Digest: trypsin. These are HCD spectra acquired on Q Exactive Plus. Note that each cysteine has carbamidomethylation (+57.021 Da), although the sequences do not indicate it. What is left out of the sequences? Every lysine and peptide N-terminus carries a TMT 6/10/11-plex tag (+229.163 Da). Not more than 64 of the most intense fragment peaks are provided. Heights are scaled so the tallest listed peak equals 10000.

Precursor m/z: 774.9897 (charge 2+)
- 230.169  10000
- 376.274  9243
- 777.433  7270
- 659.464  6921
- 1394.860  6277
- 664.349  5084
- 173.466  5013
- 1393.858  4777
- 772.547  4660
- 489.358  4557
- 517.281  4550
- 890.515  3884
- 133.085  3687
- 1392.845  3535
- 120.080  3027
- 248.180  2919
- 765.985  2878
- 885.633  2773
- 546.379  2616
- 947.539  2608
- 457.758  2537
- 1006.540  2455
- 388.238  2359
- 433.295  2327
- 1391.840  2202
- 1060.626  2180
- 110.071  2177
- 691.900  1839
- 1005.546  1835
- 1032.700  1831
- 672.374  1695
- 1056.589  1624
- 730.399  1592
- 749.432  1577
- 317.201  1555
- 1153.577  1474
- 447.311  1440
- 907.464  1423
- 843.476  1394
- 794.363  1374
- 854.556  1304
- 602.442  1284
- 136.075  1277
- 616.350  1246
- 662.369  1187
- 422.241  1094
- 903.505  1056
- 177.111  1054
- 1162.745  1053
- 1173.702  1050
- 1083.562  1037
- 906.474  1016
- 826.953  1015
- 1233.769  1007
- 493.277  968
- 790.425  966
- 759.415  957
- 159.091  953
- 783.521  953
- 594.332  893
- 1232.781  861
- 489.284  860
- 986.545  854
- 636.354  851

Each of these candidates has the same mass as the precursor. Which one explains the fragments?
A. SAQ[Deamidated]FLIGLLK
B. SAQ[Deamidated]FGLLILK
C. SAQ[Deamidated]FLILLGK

Option A, SAQ[Deamidated]FLIGLLK.

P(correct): 0.99
Fragment annotation:
  376.274 y1
  489.358 y2
  602.442 y3
  659.464 y4
  772.547 y5
  885.633 y6
  1032.700 y7
  1232.781 y9
  317.201 b1
  388.238 b2
  517.281 b3
  664.349 b4
  777.433 b5
  890.515 b6
  947.539 b7
  1060.626 b8
  1173.702 b9
  759.415 b5-18
  489.284 a3
  636.354 a4
  749.432 a5
  765.985 parent-18^2+
  120.080 imm F
  230.169 tag ion